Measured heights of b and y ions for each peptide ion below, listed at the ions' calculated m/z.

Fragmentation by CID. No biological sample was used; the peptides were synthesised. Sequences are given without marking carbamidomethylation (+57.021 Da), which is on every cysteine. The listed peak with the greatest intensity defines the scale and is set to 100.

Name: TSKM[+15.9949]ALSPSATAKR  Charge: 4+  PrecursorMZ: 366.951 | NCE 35
125.422	1	y3+++
152.111	1	y2++
159.095	1	b3++
159.104	1	y4+++
175.119	1	y1+
182.783	1	y5+++
187.629	1	y3++
189.087	2	b2+
232.612	1	b4++
238.153	1	y4++
244.145	7	y7+++
268.131	2	b5++
273.672	7	y5++
303.214	1	y2+
310.850	39	y9+++
317.182	4	b3+
317.188	4	y6++
365.714	1	y7++
368.189	1	b7++
374.251	1	y3+
383.541	1	y11+++
409.230	100	y8++
416.715	1	b8++
426.240	14	y12+++
455.250	16	y13+++
460.231	1	b9++
464.217	1	b4+
465.772	3	y9++
475.299	2	y4+
495.750	1	b10++
501.291	1	y10++
535.254	3	b5+
546.274	4	b11++
546.336	4	y5+
574.808	1	y11++
633.368	3	y6+
638.856	1	y12++
648.339	1	b6+
682.372	1	y13++
730.421	1	y7+
735.371	1	b7+
817.453	1	y8+
930.537	1	y9+

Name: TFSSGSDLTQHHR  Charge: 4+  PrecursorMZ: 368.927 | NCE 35
156.593	1	y2++
175.119	13	y1+
193.103	1	y4+++
225.122	2	y3++
226.786	1	y5+++
249.123	49	b2+
264.481	15	y6+++
289.151	4	y4++
302.823	29	y7+++
312.178	3	y2+
331.834	26	y8+++
336.155	2	b3+
339.675	100	y5++
350.841	16	y9+++
379.851	2	y10+++
396.217	57	y6++
408.862	79	y11+++
423.187	2	b4+
433.530	1	b12+++
449.237	3	y3+
453.731	62	y7++
457.885	3	y12+++
480.209	14	b5+
497.247	18	y8++
525.757	8	y9++
567.241	3	b6+
569.273	2	y10++
577.295	1	y4+
581.262	1	b11++
649.792	1	b12++
678.343	1	y5+
682.268	12	b7+
795.352	1	b8+
896.400	1	b9+

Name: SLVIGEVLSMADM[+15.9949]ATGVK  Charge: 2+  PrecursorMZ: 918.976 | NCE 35
300.192	5	b3+
303.203	14	y3+
404.250	12	y4+
413.276	5	b4+
470.217	4	y9++
470.297	4	b5+
475.287	10	y5+
570.275	4	y11++
599.340	12	b6+
622.323	13	y6+
684.331	2	y13++
698.408	28	b7+
737.350	73	y7+
769.384	15	y15++
808.387	89	y8+
811.492	51	b8+
875.460	9	y17++
898.524	37	b9+
939.427	43	y9+
1026.459	100	y10+
1029.565	16	b10+
1100.602	45	b11+
1139.543	44	y11+
1215.629	13	b12+
1238.612	18	y12+
1362.664	12	b13+
1367.655	4	y13+
1424.676	12	y14+
1433.701	9	b14+
1534.749	13	b15+
1537.760	3	y15+
1591.771	3	b16+
1690.839	28	b17+

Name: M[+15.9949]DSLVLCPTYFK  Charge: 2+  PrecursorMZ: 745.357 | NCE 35
263.070	10	b2+
294.181	5	y2+
350.102	6	b3+
408.191	1	y6++
457.245	4	y3+
463.186	8	b4+
514.268	1	y8++
558.292	2	y4+
562.254	31	b5+
614.326	3	y10++
655.345	42	y5+
675.338	32	b6+
815.376	79	y6+
835.369	17	b7+
928.460	100	y7+
932.422	1	b8+
1027.528	50	y8+
1033.469	2	b9+
1140.612	17	y9+
1196.533	7	b10+
1227.644	8	y10+
1342.671	2	y11+
1343.601	5	b11+

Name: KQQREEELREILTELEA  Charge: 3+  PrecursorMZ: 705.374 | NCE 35
219.098	1	y2+
257.161	1	b2+
271.164	1	b4++
332.182	1	y3+
385.219	1	b3+
400.206	1	b6++
461.224	1	y4+
464.728	1	b7++
521.270	1	b8++
537.295	1	y9++
541.320	1	b4+
562.272	2	y5+
599.320	2	b9++
658.359	1	y11++
663.842	5	b10++
670.363	14	b5+
675.356	1	y6+
720.384	9	b11++
776.926	22	b12++
787.401	1	y13++
788.440	1	y7+
799.406	1	b6+
827.450	12	b13++
865.452	1	y14++
891.971	85	b14++
917.483	1	y8+
928.448	1	b7+
929.481	2	y15++
948.513	100	b15++
993.511	8	y16++
1013.034	13	b16++
1041.532	1	b8+
1073.584	1	y9+
1186.668	1	y10+
1197.633	1	b9+
1315.710	1	y11+
1326.676	1	b10+
1444.753	1	y12+

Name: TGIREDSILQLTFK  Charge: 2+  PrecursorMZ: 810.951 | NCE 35
272.160	2	b3+
294.181	29	y2+
380.185	1	b7++
395.229	44	y3+
428.262	7	b4+
436.727	3	b8++
475.289	3	y8++
493.269	17	b9++
508.313	38	y4+
557.299	54	b10++
557.304	54	b5+
597.324	5	y10++
613.841	25	b11++
636.372	23	y5+
664.364	15	b12++
672.331	100	b6+
675.375	9	y11++
737.899	7	b13++
749.456	32	y6+
759.363	21	b7+
760.428	14	y13++
862.540	8	y7+
872.447	78	b8+
949.572	71	y8+
985.531	99	b9+
1064.599	10	y9+
1113.590	89	b10+
1193.641	17	y10+
1226.674	77	b11+
1327.722	69	b12+
1349.742	2	y11+
1474.790	33	b13+

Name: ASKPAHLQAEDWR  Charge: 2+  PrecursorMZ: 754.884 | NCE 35
287.171	1	b3+
353.206	1	b7++
361.198	93	y2+
384.224	1	b4+
417.235	1	b8++
455.261	1	b5+
459.227	1	y7++
476.225	4	y3+
517.275	1	b10++
563.275	1	y9++
574.788	3	b11++
592.320	5	b6+
605.268	3	y4+
611.802	43	y10++
676.305	31	y5+
705.404	8	b7+
719.365	7	y12++
804.363	12	y6+
833.463	4	b8+
904.500	2	b9+
917.448	15	y7+
1033.542	5	b10+
1054.506	11	y8+
1125.544	4	y9+
1148.569	100	b11+
1222.596	40	y10+
1334.649	2	b12+
1350.691	1	y11+

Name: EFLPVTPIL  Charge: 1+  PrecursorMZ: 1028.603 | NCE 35
342.239	14	y3+
390.202	1	b3+
443.286	16	y4+
487.255	1	b4+
542.355	1	y5+
586.324	4	b5+
639.408	100	y6+
687.371	78	b6+
752.492	26	y7+
784.424	3	b7+
897.508	29	b8+
899.560	1	y8+

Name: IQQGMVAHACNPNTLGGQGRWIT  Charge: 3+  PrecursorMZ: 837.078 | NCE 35
242.150	8	b2+
288.169	1	y4++
370.208	6	b3+
380.709	1	y6++
409.219	2	y7++
419.229	5	y3+
427.230	2	b4+
494.272	5	y9++
544.796	2	y10++
558.270	5	b5+
575.330	8	y4+
605.776	19	b11++
632.352	39	y5+
650.344	55	y12++
654.303	5	b12++
657.339	16	b6+
707.365	20	y13++
711.324	22	b13++
728.376	15	b7+
760.410	100	y6+
761.848	40	b14++
787.381	13	y14++
817.432	23	y7+
818.390	96	b15++
822.899	13	y15++
846.901	9	b16++
865.435	8	b8+
874.453	96	y8+
875.412	48	b17++
891.429	8	y16++
926.947	20	y17++
936.472	3	b9+
939.441	79	b18++
967.952	8	b19++
976.481	16	y18++
987.537	24	y9+
1042.002	8	y19++
1046.002	34	b20++
1070.512	79	y20++
1088.585	10	y10+
1096.503	7	b10+
1198.571	9	y22++
1202.628	6	y11+
1210.546	38	b11+
1299.680	8	y12+
1307.598	1	b12+
1413.723	5	y13+
1421.641	3	b13+
1522.689	1	b14+
1635.773	1	b15+
1644.791	1	y15+

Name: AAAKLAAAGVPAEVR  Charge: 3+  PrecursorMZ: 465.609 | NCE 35
143.081	1	b2+
175.119	1	y1+
202.119	1	y3++
214.119	1	b3+
228.152	1	b5++
237.637	1	y4++
274.187	1	y2+
286.164	76	y5++
299.190	1	b7++
334.708	1	b8++
335.698	1	y6++
342.214	1	b4+
363.219	7	b9++
364.208	1	y7++
399.727	1	y8++
403.230	2	y3+
412.753	100	b10++
435.246	1	y9++
455.298	1	b5+
474.267	4	y4+
496.798	1	b12++
526.335	1	b6+
527.306	1	y11++
561.319	1	b13++
571.320	80	y5+
591.354	1	y12++
597.372	1	b7+
610.854	1	b14++
626.872	1	y13++
668.409	1	b8+
670.388	1	y6+
725.430	29	b9+
727.410	2	y7+
798.447	1	y8+
824.499	22	b10+
940.521	1	y10+